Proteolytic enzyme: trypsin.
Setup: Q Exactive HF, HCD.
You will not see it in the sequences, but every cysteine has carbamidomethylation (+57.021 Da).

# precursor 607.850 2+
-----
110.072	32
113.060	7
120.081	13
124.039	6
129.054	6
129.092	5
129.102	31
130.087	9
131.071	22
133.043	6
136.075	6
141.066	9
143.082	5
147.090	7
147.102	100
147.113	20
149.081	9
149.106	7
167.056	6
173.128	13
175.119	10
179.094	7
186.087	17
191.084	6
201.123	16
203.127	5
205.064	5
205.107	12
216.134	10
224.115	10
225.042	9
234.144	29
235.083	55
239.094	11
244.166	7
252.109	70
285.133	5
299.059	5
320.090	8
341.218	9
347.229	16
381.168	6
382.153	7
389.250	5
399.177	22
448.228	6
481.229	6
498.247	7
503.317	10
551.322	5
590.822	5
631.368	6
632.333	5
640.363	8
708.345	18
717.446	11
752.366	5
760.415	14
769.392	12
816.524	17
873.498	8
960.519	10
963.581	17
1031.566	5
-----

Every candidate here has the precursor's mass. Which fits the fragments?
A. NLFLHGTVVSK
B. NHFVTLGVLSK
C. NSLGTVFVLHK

B.

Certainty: 0.99
Marked peaks:
110.07 → immonium H
120.08 → immonium F
129.10 → y1-H2O
130.09 → y1-NH3
147.11 → y1
173.13 → int VT-CO
201.12 → int VT
216.13 → y2-H2O
224.12 → a2
234.14 → y2
235.08 → b2-NH3
252.11 → b2
285.13 → int HF
347.23 → y3
381.17 → b3-H2O
382.15 → b3-NH3
399.18 → b3
498.25 → b4
503.32 → y5
717.45 → y7
752.37 → b7-NH3
769.39 → b7
816.52 → y8
963.58 → y9